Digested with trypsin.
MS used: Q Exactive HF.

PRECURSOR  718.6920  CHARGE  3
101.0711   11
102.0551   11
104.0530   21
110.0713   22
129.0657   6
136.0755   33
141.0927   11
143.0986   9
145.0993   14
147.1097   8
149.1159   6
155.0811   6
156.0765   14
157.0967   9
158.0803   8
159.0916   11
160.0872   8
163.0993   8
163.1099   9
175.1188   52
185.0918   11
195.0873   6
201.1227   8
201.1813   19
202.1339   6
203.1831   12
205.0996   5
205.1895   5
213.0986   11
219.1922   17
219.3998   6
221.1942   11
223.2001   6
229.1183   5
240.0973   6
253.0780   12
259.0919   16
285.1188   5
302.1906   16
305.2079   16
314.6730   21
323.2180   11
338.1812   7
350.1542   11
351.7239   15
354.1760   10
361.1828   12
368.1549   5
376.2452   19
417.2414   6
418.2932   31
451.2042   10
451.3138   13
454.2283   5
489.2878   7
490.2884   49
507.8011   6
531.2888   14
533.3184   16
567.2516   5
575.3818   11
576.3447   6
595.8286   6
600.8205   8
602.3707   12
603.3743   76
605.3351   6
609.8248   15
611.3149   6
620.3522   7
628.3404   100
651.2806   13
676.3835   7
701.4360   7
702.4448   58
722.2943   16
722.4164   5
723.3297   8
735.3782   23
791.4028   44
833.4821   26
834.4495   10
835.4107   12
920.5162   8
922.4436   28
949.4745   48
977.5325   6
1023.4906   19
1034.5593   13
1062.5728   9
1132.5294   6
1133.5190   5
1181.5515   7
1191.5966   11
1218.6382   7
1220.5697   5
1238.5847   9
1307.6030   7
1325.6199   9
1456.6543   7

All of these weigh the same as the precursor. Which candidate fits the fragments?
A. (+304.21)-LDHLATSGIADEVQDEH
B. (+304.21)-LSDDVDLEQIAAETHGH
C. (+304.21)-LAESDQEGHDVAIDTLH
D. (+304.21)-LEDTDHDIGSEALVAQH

Candidate B: (+304.21)-LSDDVDLEQIAAETHGH. Counting the matched b and y ions gives 4 for A, 13 for B, 3 for C and 2 for D.

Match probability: 99%
Fragment matches:
m/z 101.0711: Q immonium
m/z 102.0551: E immonium
m/z 110.0713: H immonium
m/z 156.0765: y1
m/z 195.0873: y2-H2O
m/z 213.0986: y2
m/z 350.1542: y3
m/z 418.2932: b1
m/z 451.2042: y4
m/z 620.3522: b3
m/z 651.2806: y6
m/z 735.3782: b4
m/z 834.4495: b5
m/z 835.4107: y8
m/z 949.4745: b6
m/z 1034.5593: a7
m/z 1062.5728: b7
m/z 1191.5966: b8